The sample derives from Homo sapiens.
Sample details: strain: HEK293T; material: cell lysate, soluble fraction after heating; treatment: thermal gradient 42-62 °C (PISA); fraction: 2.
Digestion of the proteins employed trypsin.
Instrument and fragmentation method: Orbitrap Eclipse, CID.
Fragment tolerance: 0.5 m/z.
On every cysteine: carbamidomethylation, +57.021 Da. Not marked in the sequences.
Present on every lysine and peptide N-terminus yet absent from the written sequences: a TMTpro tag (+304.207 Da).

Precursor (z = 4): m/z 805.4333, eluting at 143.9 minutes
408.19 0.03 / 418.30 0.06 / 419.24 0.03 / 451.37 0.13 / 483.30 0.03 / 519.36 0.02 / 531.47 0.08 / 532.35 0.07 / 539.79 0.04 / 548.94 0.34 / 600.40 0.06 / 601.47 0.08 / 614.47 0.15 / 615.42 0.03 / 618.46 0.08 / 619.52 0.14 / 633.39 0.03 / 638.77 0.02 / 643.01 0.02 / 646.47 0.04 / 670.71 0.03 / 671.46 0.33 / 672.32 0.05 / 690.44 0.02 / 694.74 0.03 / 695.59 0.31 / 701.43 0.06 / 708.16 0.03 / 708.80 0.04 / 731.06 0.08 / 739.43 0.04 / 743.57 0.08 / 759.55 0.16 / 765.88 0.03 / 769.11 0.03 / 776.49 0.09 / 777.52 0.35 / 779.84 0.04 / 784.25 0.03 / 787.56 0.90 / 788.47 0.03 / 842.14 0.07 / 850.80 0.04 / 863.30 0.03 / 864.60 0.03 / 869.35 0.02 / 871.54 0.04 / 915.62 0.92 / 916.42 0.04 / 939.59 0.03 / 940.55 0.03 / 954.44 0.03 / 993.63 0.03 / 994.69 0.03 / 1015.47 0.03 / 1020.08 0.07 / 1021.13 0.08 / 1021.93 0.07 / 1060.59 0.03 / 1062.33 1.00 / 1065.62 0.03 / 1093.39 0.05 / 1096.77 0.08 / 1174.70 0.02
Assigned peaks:
451.37 → y1
614.47 → y2
671.46 → y3
871.54 → y5
1096.77 → y7
548.94 → y7^2
695.59 → y10^2
769.11 → y11^2
842.14 → b12^2
915.62 → b13^2
1062.33 → b16^2
1174.70 → b18^2
776.49 → b4-17
615.42 → y2+i
672.32 → y3+i
Best candidate: CLQSGTLFRDEAFPPVPQSLGYK (very high)
Calculated mass: 3217.7091 Da | Share of listed intensity explained: 51% | Bonds covered: 7 of 22 | Source protein: Calpain-1 catalytic subunit (CAPN1, P07384) | Location: 49-71 | Protein's organism: Homo sapiens | Measured neutral mass: 3217.704 Da